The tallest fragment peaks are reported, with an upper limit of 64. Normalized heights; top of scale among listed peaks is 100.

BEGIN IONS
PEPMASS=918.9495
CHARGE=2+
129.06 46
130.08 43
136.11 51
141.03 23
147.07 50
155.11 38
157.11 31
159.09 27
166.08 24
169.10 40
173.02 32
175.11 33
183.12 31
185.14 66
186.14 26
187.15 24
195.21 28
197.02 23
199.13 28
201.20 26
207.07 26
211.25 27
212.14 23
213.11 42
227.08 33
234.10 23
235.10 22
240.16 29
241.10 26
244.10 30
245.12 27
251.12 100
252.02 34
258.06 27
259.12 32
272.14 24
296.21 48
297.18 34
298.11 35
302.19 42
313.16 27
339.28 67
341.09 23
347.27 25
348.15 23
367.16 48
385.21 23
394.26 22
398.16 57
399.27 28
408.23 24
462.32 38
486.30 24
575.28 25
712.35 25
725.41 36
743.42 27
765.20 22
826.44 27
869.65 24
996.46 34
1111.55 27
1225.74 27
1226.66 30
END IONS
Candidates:
- VIT(ph)AFNDGLNHLDSLK: 99%
Modifications: phosphorylation on T3 | Molecular formula: C78H126N21O28P | Calculated monoisotopic mass: 1835.8819 Da | Precursor mass error: +1.4 ppm | Matched intensity: 29% | Protein match: Hemoglobin subunit beta-1 (Hbb-b1, P02088) | Location: 68-83 | Protein's organism: Mus musculus | Observed mass: 1835.884 Da | Residues whose order the peaks leave open: V1-I2, A4-F5, G8-L9, S14-L15
Peak labels:
147.07: y1
347.27: y3
462.32: y4
575.28: y5
712.35: y6
826.44: y7
996.46: y9
1111.55: y10
1225.74: y11
213.11: b2
394.26: b3
129.06: y1-H2O
195.21: b2-H2O
296.21: b3-H3PO4
367.16: b4-H3PO4
743.42: b7-H3PO4
185.14: a2

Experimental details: Organism(s): Mus musculus. Measurements were performed with Orbitrap Fusion Lumos as the instrument. Fragment m/z values are accurate only to about 0.5.